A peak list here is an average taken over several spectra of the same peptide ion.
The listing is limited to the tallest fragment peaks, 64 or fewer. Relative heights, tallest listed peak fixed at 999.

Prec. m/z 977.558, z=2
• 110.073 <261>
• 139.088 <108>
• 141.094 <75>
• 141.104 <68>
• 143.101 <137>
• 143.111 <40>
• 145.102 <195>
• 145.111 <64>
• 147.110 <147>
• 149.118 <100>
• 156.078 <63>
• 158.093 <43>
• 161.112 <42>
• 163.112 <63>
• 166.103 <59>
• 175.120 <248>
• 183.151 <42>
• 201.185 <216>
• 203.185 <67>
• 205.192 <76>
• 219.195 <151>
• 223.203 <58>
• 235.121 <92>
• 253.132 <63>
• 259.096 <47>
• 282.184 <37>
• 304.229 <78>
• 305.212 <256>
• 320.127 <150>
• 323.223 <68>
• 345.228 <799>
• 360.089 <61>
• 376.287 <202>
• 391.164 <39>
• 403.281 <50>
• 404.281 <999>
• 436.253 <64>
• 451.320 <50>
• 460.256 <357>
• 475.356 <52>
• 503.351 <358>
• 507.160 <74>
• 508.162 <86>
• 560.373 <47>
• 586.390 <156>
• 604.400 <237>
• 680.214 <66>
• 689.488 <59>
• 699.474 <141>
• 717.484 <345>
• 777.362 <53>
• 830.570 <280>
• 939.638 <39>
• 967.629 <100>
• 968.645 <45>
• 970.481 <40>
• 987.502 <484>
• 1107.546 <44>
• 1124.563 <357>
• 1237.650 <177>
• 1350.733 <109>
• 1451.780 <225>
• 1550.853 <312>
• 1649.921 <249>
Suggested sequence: (+304.21)-VVTLIHPIAMDDGLR - almost certain
Modifications: an iTRAQ 8-plex tag on the N-terminus
Monoisotopic mass: 1953.1024 Da
Explained intensity: 70%
Cleavages seen: 10 of 14
Peak identities:
• 110.073 <261> <H immonium>
• 139.088 <108> <?>
• 141.094 <75> <?>
• 141.104 <68> <?>
• 143.101 <137> <?>
• 143.111 <40> <?>
• 145.102 <195> <?>
• 145.111 <64> <?>
• 147.110 <147> <?>
• 149.118 <100> <?>
• 156.078 <63> <?>
• 158.093 <43> <y1-NH3>
• 161.112 <42> <?>
• 163.112 <63> <?>
• 166.103 <59> <?>
• 175.120 <248> <y1>
• 183.151 <42> <?>
• 201.185 <216> <?>
• 203.185 <67> <?>
• 205.192 <76> <?>
• 219.195 <151> <?>
• 223.203 <58> <?>
• 235.121 <92> <internal HP>
• 253.132 <63> <?>
• 259.096 <47> <?>
• 282.184 <37> <internal PIA>
• 304.229 <78> <?>
• 305.212 <256> <cleaved tag>
• 320.127 <150> <?>
• 323.223 <68> <?>
• 345.228 <799> <y3>
• 360.089 <61> <?>
• 376.287 <202> <a1>
• 391.164 <39> <?>
• 403.281 <50> <?>
• 404.281 <999> <b1>
• 436.253 <64> <?>
• 451.320 <50> <?>
• 460.256 <357> <y4>
• 475.356 <52> <a2>
• 503.351 <358> <b2>
• 507.160 <74> <?>
• 508.162 <86> <?>
• 560.373 <47> <?>
• 586.390 <156> <b3-H2O>
• 604.400 <237> <b3>
• 680.214 <66> <?>
• 689.488 <59> <a4>
• 699.474 <141> <b4-H2O>
• 717.484 <345> <b4>
• 777.362 <53> <y7>
• 830.570 <280> <b5>
• 939.638 <39> <a6>
• 967.629 <100> <b6>
• 968.645 <45> <b6 iso1>
• 970.481 <40> <y9-NH3>
• 987.502 <484> <y9>
• 1107.546 <44> <y10-NH3>
• 1124.563 <357> <y10>
• 1237.650 <177> <y11>
• 1350.733 <109> <y12>
• 1451.780 <225> <y13>
• 1550.853 <312> <y14>
• 1649.921 <249> <?>

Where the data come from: Origin (species): Escherichia coli. The fragmentation method was HCD.